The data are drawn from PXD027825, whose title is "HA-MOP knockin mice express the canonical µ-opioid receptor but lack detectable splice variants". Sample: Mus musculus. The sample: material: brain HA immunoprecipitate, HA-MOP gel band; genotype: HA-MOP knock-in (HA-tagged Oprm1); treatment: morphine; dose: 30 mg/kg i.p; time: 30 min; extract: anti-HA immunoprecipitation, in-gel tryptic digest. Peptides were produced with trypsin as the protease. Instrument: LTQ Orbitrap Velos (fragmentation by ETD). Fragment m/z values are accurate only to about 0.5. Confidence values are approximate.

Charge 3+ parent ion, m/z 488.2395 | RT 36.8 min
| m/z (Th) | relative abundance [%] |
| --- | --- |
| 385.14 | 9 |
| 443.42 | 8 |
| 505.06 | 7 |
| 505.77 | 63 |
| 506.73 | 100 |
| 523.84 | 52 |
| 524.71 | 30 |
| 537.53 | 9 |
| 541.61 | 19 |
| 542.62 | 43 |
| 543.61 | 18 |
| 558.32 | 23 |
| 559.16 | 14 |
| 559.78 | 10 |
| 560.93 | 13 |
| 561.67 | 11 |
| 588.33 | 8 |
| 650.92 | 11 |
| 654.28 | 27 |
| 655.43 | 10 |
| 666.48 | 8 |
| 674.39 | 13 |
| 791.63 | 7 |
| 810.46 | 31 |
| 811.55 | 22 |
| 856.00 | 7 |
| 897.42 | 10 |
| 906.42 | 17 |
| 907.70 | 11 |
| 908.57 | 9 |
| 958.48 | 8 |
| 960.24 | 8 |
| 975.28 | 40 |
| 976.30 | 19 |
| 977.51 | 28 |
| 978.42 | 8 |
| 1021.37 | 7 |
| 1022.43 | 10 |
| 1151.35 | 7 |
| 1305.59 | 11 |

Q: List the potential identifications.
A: SPLAGDDHSIHSAR, high

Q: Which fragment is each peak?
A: 505.77 -> c10^2+; 810.46 -> c8; 654.28 -> z6; 558.32 -> c6; 906.42 -> z8; 1305.59 -> c13; 897.42 -> c9; 1021.37 -> z9

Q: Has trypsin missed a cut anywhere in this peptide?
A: No.

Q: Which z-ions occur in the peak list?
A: z6, z8 and z9.